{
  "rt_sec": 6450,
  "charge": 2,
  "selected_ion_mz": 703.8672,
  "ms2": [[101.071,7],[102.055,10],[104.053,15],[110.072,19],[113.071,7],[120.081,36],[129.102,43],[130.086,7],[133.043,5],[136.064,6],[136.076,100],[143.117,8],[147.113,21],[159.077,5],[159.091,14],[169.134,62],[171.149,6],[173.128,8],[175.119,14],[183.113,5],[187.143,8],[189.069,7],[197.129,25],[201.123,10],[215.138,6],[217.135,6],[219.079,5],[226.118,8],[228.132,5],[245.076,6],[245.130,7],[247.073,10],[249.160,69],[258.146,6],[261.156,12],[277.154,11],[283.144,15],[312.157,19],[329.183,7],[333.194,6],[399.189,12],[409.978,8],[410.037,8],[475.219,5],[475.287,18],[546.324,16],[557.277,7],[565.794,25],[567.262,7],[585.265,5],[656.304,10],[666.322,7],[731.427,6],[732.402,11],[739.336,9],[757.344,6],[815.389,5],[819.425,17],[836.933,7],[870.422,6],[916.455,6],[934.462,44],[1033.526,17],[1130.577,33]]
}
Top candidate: YLPVDSWATLNK
Estimated confidence: 0.99
Modified residues: none
Precursor mass error: -3.1 ppm
Share of listed intensity explained: 65%
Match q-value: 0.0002
Precursor neutral mass: 1405.720 Da
Fragment ions: 147.113 y(1); 261.156 y(2); 475.287 y(4); 546.324 y(5); 732.402 y(6); 934.462 y(8); 1033.526 y(9); 1130.577 y(10); 565.794 y(10) 2+; 277.154 b(2); 129.102 y(1)-H2O; 130.086 y(1)-NH3; 916.455 y(8)-H2O; 557.277 y(10)-NH3 2+; 249.160 a(2); 169.134 int PV-CO; 187.143 int TL-CO; 197.129 int PV; 215.138 int TL; 228.132 int LN; 312.157 int PVD; 329.183 int TLN; 399.189 int PVDS; 585.265 int PVDSW; 656.304 int PVDSWA; 136.076 immonium Y; 159.091 immonium W

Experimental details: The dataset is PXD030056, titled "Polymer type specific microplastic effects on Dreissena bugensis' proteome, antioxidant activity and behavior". The sample comes from Dreissena rostriformis bugensis. Conditions of this sample: material: digestive gland. Proteins were digested with trypsin. Instrument = Q Exactive HF-X.